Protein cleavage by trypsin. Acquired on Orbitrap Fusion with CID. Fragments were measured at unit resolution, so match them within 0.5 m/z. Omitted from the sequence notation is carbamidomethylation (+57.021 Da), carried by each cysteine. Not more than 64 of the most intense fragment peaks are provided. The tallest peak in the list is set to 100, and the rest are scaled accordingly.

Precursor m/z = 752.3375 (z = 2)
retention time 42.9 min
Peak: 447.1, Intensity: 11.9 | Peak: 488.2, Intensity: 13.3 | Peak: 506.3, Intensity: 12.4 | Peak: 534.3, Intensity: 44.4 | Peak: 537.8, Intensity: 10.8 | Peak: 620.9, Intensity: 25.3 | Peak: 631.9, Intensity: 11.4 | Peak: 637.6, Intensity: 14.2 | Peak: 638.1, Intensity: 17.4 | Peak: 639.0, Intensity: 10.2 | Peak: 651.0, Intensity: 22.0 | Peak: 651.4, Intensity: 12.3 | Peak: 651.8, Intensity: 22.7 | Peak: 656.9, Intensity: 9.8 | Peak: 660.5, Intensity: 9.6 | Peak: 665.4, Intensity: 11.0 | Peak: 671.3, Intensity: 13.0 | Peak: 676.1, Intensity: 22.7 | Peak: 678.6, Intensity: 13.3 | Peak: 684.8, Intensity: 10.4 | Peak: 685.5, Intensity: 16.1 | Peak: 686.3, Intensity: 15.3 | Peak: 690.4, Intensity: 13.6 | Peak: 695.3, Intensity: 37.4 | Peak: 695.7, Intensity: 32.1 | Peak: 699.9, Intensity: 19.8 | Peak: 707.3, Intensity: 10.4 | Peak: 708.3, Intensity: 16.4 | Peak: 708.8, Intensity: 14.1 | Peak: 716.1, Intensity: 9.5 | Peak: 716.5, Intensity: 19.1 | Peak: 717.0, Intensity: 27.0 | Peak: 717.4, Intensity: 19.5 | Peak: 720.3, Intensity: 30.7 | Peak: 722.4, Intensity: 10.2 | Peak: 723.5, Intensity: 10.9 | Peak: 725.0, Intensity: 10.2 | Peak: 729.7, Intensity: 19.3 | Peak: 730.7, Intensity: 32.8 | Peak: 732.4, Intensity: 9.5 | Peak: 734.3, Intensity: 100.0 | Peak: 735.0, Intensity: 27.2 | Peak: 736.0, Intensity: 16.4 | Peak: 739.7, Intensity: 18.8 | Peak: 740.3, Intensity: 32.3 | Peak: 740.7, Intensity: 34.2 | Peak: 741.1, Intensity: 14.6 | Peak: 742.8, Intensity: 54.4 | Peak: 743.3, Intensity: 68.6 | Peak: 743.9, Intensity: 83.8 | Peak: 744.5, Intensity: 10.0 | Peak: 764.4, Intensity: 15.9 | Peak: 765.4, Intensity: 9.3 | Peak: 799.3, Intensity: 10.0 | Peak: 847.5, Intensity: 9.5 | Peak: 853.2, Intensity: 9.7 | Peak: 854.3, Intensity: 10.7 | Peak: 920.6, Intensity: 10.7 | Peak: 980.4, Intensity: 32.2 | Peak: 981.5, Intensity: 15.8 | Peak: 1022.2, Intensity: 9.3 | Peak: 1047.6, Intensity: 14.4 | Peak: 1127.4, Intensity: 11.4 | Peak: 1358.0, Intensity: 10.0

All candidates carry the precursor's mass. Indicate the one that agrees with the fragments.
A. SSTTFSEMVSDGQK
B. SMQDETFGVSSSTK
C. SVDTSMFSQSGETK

Candidate A, SSTTFSEMVSDGQK.

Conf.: almost certain
Matched peaks: y4 or y8++ (447.1); b5-H2O (506.3); y5 (534.3); y12++ (665.4); b7-H2O (722.4); b7 (740.3); p-H2O++ (743.3); y7 (764.4); y7 isotope (765.4); y9 (980.4); y9 isotope (981.5); y10 (1127.4)